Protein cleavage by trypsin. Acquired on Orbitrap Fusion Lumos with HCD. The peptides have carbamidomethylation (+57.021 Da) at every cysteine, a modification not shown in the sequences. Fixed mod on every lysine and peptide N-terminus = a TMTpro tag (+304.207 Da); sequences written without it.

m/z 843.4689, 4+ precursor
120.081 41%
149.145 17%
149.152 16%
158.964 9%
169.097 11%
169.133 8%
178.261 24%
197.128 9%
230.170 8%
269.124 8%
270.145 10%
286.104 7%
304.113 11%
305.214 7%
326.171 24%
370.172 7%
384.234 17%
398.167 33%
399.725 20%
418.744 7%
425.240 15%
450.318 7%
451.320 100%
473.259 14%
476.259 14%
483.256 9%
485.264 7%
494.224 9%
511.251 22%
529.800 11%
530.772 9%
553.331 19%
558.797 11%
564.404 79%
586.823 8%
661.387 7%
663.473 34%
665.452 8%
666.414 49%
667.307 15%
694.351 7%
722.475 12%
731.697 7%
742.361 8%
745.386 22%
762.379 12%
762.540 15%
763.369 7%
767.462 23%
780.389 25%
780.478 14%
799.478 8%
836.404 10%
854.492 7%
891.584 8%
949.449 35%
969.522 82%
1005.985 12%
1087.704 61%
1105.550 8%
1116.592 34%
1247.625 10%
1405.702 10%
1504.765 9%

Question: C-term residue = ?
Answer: That is lysine (K).

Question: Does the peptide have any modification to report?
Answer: The answer is no.

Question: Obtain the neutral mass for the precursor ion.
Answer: Using (m/z − 1.00728) × 4, the mass is 3369.846 Da.

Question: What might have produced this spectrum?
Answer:
* TFITSDFMTGVPATPGNEIPVEVVLK - 0.99

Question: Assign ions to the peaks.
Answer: 451.320 is y(1), 564.404 is y(2), 663.473 is y(3), 762.540 is y(4), 891.584 is y(5), 1087.704 is y(7), 799.478 is y(12)++, 553.331 is b(2), 666.414 is b(3), 767.462 is b(4), 854.492 is b(5), 969.522 is b(6), 1116.592 is b(7), 1247.625 is b(8), 1405.702 is b(10), 1504.765 is b(11), 169.097 is internal-PA, 169.133 is internal-VP-CO, 197.128 is internal-VP, 269.124 is internal-PGN, 270.145 is internal-PAT, 286.104 is internal-TSD-H2O, 304.113 is internal-TSD, 326.171 is internal-PVE, 370.172 is internal-TPGN, 398.167 is internal-PGNE, 425.240 is internal-PVEV, 511.251 is internal-PGNEI, 120.081 is Imm-F, 305.214 is intact tag

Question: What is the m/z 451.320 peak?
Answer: m/z 451.320, ion y(1), the last residue (K), charge 1+.

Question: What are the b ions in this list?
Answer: b2, b3, b4, b5, b6, b7, b8, b10 and b11.

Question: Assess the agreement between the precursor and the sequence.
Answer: The computed m/z is 843.4671; the error is therefore +2.2 ppm.